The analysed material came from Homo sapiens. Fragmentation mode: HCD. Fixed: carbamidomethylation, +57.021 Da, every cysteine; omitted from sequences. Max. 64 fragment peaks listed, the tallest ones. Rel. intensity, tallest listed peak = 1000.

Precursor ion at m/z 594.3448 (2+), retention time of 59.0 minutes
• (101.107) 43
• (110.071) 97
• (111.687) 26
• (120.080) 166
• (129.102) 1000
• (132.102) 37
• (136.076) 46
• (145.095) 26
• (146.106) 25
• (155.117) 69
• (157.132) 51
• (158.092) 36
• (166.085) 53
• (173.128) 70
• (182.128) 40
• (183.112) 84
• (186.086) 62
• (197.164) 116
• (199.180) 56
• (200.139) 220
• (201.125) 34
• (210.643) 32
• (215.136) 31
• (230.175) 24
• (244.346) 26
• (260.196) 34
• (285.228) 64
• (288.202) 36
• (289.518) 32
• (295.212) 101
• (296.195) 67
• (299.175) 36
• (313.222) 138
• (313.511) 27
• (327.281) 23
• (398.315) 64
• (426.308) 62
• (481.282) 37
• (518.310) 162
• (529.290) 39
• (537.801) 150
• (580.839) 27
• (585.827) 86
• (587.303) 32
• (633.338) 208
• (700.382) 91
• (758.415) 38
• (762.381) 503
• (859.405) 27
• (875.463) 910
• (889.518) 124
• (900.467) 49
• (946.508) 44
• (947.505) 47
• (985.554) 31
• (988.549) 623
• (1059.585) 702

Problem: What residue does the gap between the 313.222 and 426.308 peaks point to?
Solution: They sit 113.086 apart, and that matches leucine or isoleucine (L/I) (residue mass 113.084).

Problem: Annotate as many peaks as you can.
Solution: {"y1": 132.102, "y2": 288.202, "y4": 518.310, "y5": 633.338, "y6": 762.381, "y7": 875.463, "y8": 988.549, "y9": 1059.585, "b2": 200.139, "b3": 313.222, "b4": 426.308, "b2-H2O": 182.128, "b2-NH3": 183.112, "b3-H2O": 295.212, "b3-NH3": 296.195, "a1": 101.107, "a3": 285.228, "p-NH3²⁺": 585.827}

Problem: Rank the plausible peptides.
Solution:
* KAILEDMVRL (prob. 0.99)

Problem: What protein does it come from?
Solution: Long-chain-fatty-acid--CoA ligase 1 (ACSL1, P33121), residues 632 to 641 (other genes whose proteins hold it: 1).